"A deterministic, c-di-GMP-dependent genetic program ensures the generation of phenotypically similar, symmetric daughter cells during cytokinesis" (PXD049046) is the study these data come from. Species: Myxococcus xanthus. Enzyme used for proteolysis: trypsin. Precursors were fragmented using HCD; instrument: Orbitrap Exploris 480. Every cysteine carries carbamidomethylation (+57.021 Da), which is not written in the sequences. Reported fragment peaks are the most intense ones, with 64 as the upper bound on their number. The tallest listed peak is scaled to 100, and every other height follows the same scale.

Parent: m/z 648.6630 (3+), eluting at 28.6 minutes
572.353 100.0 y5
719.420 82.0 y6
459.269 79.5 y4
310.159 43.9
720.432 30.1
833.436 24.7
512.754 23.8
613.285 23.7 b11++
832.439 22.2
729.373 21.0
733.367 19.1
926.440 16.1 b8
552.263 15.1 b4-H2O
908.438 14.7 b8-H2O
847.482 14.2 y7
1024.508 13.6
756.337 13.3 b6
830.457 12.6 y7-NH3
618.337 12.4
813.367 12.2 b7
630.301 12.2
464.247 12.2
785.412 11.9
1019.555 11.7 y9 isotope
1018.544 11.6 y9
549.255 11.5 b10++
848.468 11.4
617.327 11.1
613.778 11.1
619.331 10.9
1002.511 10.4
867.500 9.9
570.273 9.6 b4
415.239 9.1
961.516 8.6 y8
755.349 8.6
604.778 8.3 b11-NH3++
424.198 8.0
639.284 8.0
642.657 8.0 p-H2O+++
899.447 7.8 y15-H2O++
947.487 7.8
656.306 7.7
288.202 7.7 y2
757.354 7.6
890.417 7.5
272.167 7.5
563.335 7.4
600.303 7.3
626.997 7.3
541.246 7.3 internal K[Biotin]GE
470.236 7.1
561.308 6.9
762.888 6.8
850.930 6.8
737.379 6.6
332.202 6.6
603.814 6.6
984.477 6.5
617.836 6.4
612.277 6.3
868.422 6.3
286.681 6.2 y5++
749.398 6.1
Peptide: GASK[Biotin]GEGLGNQFLGNIR
Assignment confidence: 0.85
Modified residues: biotinylation on K4
Molecular formula: C83H134N26O26S
Calculated mass: 1942.9683 Da
Intensity explained: 50%
Bond coverage: 10 of 16
Protein: Ribosome-binding ATPase YchF (ychF, A0A7Y4IQV7)